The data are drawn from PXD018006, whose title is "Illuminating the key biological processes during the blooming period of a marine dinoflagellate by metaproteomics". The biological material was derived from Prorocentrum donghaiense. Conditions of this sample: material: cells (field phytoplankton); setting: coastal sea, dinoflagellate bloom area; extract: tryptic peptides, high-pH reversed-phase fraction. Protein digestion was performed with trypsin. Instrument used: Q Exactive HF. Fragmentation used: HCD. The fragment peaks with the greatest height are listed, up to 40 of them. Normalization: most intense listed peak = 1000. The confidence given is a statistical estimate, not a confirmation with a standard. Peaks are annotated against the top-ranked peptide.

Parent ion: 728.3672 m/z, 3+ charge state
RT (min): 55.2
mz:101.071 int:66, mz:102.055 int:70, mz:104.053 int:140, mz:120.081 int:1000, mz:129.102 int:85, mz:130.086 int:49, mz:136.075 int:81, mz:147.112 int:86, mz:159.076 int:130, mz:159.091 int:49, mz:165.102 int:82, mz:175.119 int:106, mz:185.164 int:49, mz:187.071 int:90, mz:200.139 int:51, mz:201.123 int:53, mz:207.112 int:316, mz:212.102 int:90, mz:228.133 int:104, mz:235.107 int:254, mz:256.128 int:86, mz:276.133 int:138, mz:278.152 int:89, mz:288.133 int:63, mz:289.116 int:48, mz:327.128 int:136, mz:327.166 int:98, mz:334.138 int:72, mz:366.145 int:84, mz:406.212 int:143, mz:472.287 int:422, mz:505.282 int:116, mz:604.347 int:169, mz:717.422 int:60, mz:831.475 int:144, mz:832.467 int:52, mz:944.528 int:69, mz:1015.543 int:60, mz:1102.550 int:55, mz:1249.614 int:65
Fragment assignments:
  147.112 y1 +K
  278.152 y2 +M
  406.212 y4 +GA
  505.282 y5 +V
  604.347 y6 +V
  717.422 y7 +I
  831.475 y8 +N
  235.107 b2 +SF
  366.145 b3 +M
  129.102 y1-18
  130.086 y1-17
  207.112 a2
  159.076 SA internal
  200.139 LN-28 internal
  212.102 PN internal
  228.133 LN internal
  327.128 PND internal
  102.055 imm(E)
  104.053 imm(M)
  120.081 imm(F)
Suggested sequence: SFMFSALEPNDLNIVVGAMK
Assignment confidence: 0.90
Mods: none
Calculated mass: 2182.0802 Da
Error: -0.2 ppm
Explained intensity: 65%
Bond coverage: 9 of 19
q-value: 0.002